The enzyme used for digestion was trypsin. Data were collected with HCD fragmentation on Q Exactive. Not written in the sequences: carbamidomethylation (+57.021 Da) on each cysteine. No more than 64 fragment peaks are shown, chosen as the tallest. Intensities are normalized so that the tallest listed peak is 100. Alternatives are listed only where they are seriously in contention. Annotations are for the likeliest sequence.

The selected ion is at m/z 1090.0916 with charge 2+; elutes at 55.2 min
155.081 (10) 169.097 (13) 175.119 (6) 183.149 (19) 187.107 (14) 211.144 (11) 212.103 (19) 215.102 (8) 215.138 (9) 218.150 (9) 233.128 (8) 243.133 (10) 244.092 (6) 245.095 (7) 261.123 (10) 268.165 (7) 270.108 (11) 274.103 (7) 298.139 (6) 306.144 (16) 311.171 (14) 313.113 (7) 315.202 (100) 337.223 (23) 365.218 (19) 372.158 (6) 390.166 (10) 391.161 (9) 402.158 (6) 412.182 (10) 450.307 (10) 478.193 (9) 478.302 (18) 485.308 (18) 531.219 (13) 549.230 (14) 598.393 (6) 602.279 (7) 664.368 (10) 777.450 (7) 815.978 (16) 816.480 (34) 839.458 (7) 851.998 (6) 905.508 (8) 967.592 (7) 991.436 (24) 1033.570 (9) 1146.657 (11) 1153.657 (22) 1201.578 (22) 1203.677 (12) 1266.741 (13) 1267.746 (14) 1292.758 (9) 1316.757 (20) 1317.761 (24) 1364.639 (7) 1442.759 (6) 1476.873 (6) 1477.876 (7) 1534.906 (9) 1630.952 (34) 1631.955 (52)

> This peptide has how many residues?
Number of residues: 22.

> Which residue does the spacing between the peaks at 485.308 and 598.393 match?
The spacing of 113.085 matches leucine or isoleucine (L/I), whose residue mass is 113.084.

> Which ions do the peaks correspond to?
y2	218.150
int GPI	268.165
b3	274.103
int TGF	306.144
b4-H2O	313.113
y3	315.202
int PGPI	365.218
b5	478.193
int PGPIL	478.302
y5	485.308
b6-H2O	531.219
b6	549.230
y6	598.393
y16++	815.978
y9	967.592
y11	1153.657
y12	1266.741
y12 iso1	1267.746
y14	1476.873
y14 iso1	1477.876
y16	1630.952
y16 iso1	1631.955

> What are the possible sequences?
GDTGFAPGPILGELQQIGIPAK - high

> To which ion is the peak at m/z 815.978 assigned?
m/z 815.978 = y16++; the last 16 residues (PGPILGELQQIGIPAK), charge 2+.

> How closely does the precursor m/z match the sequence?
The computed m/z is 1090.0915; the error is therefore +0.1 ppm.

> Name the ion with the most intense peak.
m/z 315.202 is assigned as y3, that is, the last 3 residues (PAK), charge 1+.

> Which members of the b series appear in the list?
b3, b5 and b6.